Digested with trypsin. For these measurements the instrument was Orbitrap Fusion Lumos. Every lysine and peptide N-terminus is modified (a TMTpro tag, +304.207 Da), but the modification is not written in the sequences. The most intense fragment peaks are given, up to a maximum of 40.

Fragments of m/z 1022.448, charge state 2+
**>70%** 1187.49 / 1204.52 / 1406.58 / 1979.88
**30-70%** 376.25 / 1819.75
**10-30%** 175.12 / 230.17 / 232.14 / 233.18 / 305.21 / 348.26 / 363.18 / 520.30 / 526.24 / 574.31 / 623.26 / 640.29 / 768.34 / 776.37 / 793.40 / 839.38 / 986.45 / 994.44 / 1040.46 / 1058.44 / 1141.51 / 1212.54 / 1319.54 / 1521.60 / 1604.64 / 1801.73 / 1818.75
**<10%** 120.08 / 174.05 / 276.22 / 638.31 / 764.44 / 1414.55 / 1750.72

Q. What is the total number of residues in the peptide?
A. 14 residues in total.

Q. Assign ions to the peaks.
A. 175.12 is y1 +R | 232.14 is y2 +G | 363.18 is y3 +M | 526.24 is y4 +Y | 640.29 is y5 +N | 768.34 is y6 +Q | 839.38 is y7 +A | 986.45 is y8 +F | 1204.52 is y9 +W(diox) | 1319.54 is y10 +D | 1406.58 is y11 +S | 1521.60 is y12 +D | 376.25 is b1 +A | 638.31 is b3 +M(ox)D | 1058.44 is b6 +SDW(diox) | 623.26 is y5-NH3 | 1604.64 is y13-CH4SO | 574.31 is b3-CH4SO | 776.37 is b5-CH4SO | 994.44 is b6-CH4SO | 1141.51 is b7-CH4SO | 1187.49 is b7-H2O | 1212.54 is b8-CH4SO | 348.26 is a1 | 120.08 is immonium F | 305.21 is intact tag

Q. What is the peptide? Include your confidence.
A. AM(ox)DSDW(diox)FAQNYMGR - 0.90

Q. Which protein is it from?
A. Trifunctional enzyme subunit beta, mitochondrial (Hadhb, Q99JY0), residues 393 to 406.

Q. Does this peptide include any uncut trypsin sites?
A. None present.